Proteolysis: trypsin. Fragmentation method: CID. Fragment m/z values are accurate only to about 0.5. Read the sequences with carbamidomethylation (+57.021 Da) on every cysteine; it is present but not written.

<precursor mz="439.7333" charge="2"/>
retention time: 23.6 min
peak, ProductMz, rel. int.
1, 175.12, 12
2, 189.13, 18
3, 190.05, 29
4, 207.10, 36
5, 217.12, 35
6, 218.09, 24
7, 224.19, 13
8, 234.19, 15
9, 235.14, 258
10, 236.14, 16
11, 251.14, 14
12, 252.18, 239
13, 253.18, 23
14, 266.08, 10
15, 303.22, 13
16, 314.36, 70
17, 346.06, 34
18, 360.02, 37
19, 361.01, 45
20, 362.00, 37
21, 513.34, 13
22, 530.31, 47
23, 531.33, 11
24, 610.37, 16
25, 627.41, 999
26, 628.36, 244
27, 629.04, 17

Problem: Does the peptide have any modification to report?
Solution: Negative.

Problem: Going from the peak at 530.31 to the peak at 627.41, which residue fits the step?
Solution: Peak-to-peak difference 97.10; matches proline (P), residue mass 97.05.

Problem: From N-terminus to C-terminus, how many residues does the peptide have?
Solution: It contains 7 residues.

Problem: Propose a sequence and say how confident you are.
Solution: NHPNIQR (prob. 0.99)

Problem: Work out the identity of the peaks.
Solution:
y(1): 175.12
b(2)-NH3: 235.14
b(2): 252.18
y(2): 303.22
y(5)(2+): 314.36
y(4): 530.31
y(4) iso1: 531.33
y(5): 627.41
y(5) iso1: 628.36